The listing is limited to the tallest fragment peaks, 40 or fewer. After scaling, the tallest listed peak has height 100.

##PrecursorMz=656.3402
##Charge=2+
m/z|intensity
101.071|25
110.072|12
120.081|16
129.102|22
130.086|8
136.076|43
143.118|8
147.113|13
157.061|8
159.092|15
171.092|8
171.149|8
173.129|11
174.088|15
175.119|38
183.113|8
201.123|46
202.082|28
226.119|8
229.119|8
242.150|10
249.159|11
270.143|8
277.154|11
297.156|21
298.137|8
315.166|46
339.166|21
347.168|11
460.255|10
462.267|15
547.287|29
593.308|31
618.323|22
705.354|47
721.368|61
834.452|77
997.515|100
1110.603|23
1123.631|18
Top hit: NSLYLQMSTVR
Est. probability: 99%
Modified residues: none
Calculated monoisotopic mass: 1310.6653 Da
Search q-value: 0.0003
Organism: Mus musculus
Neutral mass: 1310.666 Da
Stretches of unproven order: N1-S2, S8-V10
Fragment assignments: 175.119 [y(1)]; 462.267 [y(4)]; 593.308 [y(5)]; 297.156 [y(5) 2+]; 721.368 [y(6)]; 834.452 [y(7)]; 997.515 [y(8)]; 1110.603 [y(9)]; 202.082 [b(2)]; 315.166 [b(3)]; 547.287 [y(9)-NH3 2+]; 298.137 [b(3)-NH3]; 174.088 [a(2)]; 173.129 [int(SL-CO)]; 183.113 [int(SL-H2O)]; 201.123 [int(SL)]; 242.150 [int(LQ)]; 249.159 [int(LY-CO)]; 277.154 [int(LY)]; 101.071 [Imm-Q]; 136.076 [Imm-Y]

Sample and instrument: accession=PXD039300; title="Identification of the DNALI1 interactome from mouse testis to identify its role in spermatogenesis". This sample is of Mus musculus origin. Sample details: material: testis; genotype: wild type; treatment: anti-DNALI1 immunoprecipitation; extract: anti-DNALI1 immunoprecipitate; method: Orbitrap Fusion HCD DDA. Digested with trypsin. Fragment m/z values are singly charged equivalents where a charge could be assigned, and as recorded otherwise.